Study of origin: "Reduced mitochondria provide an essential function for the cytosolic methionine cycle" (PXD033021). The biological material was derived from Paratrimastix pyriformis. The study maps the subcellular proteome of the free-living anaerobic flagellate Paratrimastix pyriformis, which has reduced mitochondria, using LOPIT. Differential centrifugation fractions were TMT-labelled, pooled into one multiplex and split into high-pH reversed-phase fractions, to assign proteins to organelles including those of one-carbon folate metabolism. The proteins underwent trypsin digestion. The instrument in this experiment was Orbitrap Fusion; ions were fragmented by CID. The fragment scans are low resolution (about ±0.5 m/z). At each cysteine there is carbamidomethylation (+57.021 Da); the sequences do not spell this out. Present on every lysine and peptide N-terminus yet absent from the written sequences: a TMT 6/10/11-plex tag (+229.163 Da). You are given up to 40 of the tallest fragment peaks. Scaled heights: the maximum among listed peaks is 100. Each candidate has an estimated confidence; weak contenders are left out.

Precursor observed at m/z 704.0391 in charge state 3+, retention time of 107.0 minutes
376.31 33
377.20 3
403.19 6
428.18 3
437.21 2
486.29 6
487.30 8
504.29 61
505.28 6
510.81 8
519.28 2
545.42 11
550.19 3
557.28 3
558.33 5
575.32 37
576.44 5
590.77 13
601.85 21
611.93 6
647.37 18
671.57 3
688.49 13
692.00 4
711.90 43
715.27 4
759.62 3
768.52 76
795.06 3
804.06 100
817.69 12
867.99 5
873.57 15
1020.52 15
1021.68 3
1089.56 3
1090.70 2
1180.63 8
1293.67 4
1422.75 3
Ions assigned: 376.31 y1 +K, 504.29 y2 +Q, 575.32 y3 +A, 688.49 y4 +L, 817.69 y5 +E, 486.29 b3 +ANA, 715.27 b5 +ND, 873.57 b7 +SA, 437.21 b7++, 1020.52 b8 +F, 510.81 b8++, 1180.63 b9 +C, 590.77 b9++, 1293.67 b10 +I, 647.37 b10++, 1422.75 b11 +E, 711.90 b11++, 768.52 b12++ +L, 804.06 b13++ +A, 867.99 b14++ +Q, 487.30 y2-NH3, 558.33 y3-NH3, 428.18 b7-H2O++, 759.62 b12-H2O++, 795.06 b13-H2O++, 377.20 y1 isotope, 505.28 y2 isotope, 576.44 y3 isotope, 1021.68 b8 isotope
Top hit: ANANDSAFCIELAQK
Chance of being right: 0.99
Mods: only the fixed ones | Formula: C85[13C]8H150N22[15N]2O29S | Calculated monoisotopic mass: 2109.0930 Da | Error: +1.2 ppm | Cleavages seen: 10 of 14 | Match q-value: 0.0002 | Source protein: Pyrophosphate:fructose 6-phosphate phosphotransferase (PAPYR_7759, A0ABQ8UHM6) | Position in protein: 532-546 | Precursor neutral mass: 2109.095 Da | Order not fixed by the main ion series: A1-A3, N4-D5, S6-A7